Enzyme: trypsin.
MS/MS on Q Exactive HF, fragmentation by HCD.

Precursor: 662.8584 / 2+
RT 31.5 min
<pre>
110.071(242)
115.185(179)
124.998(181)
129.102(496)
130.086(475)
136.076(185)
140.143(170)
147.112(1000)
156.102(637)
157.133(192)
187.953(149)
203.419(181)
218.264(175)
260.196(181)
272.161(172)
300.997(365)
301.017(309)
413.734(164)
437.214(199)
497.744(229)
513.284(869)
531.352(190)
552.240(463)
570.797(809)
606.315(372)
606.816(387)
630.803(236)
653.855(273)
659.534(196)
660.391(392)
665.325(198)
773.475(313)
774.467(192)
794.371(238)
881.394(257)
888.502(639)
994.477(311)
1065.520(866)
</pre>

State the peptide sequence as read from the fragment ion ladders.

The precursor at m/z 662.8584 with charge 2+ has a neutral mass of 1323.702 Da.

y ions in order from the C-terminus, measured from water plus a proton (19.018):
y1 147.112: +128.094 = K
y2 260.196: +113.084 = L/I
y ion 531.352: +271.156 = a gap of unknown composition
y ion 660.391: +129.039 = E
y ion 773.475: +113.084 = L/I
y ion 888.502: +115.027 = D
Remaining mass between the last y ion and MH+: 436.21 = a gap of unknown composition

b series, read from the N-terminus, beginning at a proton (1.007):
b ion 437.214: +436.207 = a gap of unknown composition
b ion 552.240: +115.026 = D
b ion 665.325: +113.085 = L/I
b ion 794.371: +129.046 = E
b ion 994.477: +200.106 = a gap that fits L/I + S, or T + V (order open)
b ion 1065.520: +71.043 = A
From: last b ion; to: whole peptide (MH+ - H2O); difference: 241.18 = a gap that fits K + L/I (order open)

So far the sequence reads <436.207>DLE<200.106>ALK, with masses in place of the unread parts. Each L may be isoleucine.

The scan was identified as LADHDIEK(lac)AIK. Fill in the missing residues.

436.207 = LADH (calculated 436.207)
200.106 = K(lac) (calculated 200.116)
Its calculated mass is 1323.703 Da, and the precursor gives 1323.702.

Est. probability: 0.90
Explained peaks: 110.07 (immonium H), 129.10 (y1-H2O), 130.09 (y1-NH3), 147.11 (y1), 157.13 (a2), 260.20 (y2), 272.16 (a3), 437.21 (b4), 497.74 (b8^2), 513.28 (y8^2), 531.35 (y4), 552.24 (b5), 570.80 (y9^2), 606.32 (y10^2), 606.82 (y10^2 M+1), 653.86 (parent-H2O^2), 660.39 (y5), 665.33 (b6), 773.48 (y6), 794.37 (b7), 888.50 (y7), 994.48 (b8), 1065.52 (b9)